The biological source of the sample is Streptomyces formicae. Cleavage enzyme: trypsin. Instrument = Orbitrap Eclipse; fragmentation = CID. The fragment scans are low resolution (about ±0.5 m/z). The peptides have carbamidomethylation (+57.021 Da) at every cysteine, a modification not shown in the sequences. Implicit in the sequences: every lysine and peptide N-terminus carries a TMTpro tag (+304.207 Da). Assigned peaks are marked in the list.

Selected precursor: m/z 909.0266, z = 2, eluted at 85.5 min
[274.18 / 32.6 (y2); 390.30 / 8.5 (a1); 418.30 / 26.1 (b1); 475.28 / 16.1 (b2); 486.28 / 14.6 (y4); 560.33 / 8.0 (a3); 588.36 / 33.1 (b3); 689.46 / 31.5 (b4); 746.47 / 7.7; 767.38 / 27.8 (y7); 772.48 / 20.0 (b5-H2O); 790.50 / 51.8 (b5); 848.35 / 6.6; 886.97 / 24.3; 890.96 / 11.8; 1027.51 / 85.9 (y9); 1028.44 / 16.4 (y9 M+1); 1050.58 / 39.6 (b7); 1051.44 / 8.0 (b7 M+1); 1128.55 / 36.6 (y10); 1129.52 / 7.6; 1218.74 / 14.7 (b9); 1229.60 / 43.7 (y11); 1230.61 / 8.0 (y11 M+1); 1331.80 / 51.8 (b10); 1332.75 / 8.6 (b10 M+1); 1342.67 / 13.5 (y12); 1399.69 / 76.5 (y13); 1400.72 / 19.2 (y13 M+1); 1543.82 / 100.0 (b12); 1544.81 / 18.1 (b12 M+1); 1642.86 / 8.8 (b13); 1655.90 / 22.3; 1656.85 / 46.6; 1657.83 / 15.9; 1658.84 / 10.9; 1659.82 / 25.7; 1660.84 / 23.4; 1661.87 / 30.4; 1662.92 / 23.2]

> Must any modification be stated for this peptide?
No modifications to list.

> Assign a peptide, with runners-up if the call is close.
LGLTTPYPALPDVR - 0.99

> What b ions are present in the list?
b1, b2, b3, b4, b5, b7, b9, b10, b12 and b13.